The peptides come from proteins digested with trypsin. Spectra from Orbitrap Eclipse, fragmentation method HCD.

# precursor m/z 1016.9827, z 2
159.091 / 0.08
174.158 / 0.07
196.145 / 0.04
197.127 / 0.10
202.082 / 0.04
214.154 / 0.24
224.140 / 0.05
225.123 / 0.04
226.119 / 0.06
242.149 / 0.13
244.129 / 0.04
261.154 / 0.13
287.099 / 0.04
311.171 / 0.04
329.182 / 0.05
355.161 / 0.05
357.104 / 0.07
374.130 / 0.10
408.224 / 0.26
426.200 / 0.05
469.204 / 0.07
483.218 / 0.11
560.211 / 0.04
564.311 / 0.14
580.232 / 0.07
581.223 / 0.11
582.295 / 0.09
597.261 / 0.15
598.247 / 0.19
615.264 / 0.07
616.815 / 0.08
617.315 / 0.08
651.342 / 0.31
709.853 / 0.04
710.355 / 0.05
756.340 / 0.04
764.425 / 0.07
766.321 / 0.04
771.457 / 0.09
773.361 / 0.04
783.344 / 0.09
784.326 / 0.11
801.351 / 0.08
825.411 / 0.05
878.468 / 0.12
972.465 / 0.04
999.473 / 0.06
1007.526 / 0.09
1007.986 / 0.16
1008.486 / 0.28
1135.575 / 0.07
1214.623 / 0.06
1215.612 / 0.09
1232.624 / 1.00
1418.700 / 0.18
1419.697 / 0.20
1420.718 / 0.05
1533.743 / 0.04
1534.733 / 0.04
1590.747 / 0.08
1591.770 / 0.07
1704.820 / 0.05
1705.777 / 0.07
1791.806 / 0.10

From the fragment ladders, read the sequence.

At charge 2+, a precursor m/z of 1016.9827 gives a neutral mass of 2031.951 Da.

We read the y series from the C-terminus, starting from water plus a proton (19.018):
y2 261.154: +242.136 = a gap consistent with E + L/I, or K + N
y3 408.224: +147.070 = F
y ion 564.311: +156.087 = a gap consistent with R, or G + V
y ion 651.342: +87.031 = S
y ion 764.425: +113.083 = L/I
y ion 878.468: +114.043 = N
y ion 1007.526: +129.058 = E
y ion 1135.575: +128.049 = Q
y ion 1232.624: +97.049 = P
y ion 1418.700: +186.076 = W
y ion 1533.743: +115.043 = D
y ion 1590.747: +57.004 = G
y ion 1791.806: +201.059 = a gap consistent with N + S
Step from the last y ion to MH+: 241.15 = a gap consistent with L/I + Q

In the b series, reading runs from the N-terminus and begins at a proton (1.007):
b2 242.149: +241.142 = a gap consistent with L/I + Q
b3 329.182: +87.033 = S
b ion 615.264: +286.082 = residues not identified by this step
b ion 801.351: +186.087 = W

From b 329.182, y 1590.747 and the neutral mass: 114.04 = N

So far the sequence reads (241.142 Da)SNGDWPQENLS(156.087 Da)F(242.136 Da), with masses in place of the unread parts. I and L are not distinguished.

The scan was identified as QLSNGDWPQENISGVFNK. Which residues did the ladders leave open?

241.142: QL, 241.143 by calculation
156.087: GV, 156.090 by calculation
242.136: NK, 242.138 by calculation
Whole peptide: calculated 2031.965 Da, measured 2031.951.

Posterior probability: 0.99
Fragment matches: 159.091 Imm-W | 202.082 internal SN | 214.154 a2 | 224.140 b2-H2O | 225.123 b2-NH3 | 226.119 internal PQ | 242.149 b2 | 244.129 y2-NH3 | 261.154 y2 | 287.099 internal NGD | 311.171 b3-H2O | 329.182 b3 | 355.161 internal PQE | 374.130 internal SNGD | 408.224 y3 | 426.200 b4-NH3 | 469.204 internal PQEN | 483.218 b5-NH3 | 564.311 y5 | 597.261 b6-H2O | 598.247 b6-NH3 | 615.264 b6 | 616.815 y11^2+ | 617.315 y11^2+ isotope | 651.342 y6 | 709.853 y12^2+ | 710.355 y12^2+ isotope | 764.425 y7 | 783.344 b7-H2O | 784.326 b7-NH3 | 801.351 b7 | 878.468 y8 | 1007.526 y9 | 1007.986 prec-H2O^2+ | 1008.486 prec-NH3^2+ | 1135.575 y10 | 1214.623 y11-H2O | 1215.612 y11-NH3 | 1232.624 y11 | 1418.700 y12 | 1419.697 y12 isotope | 1533.743 y13 | 1590.747 y14 | 1791.806 y16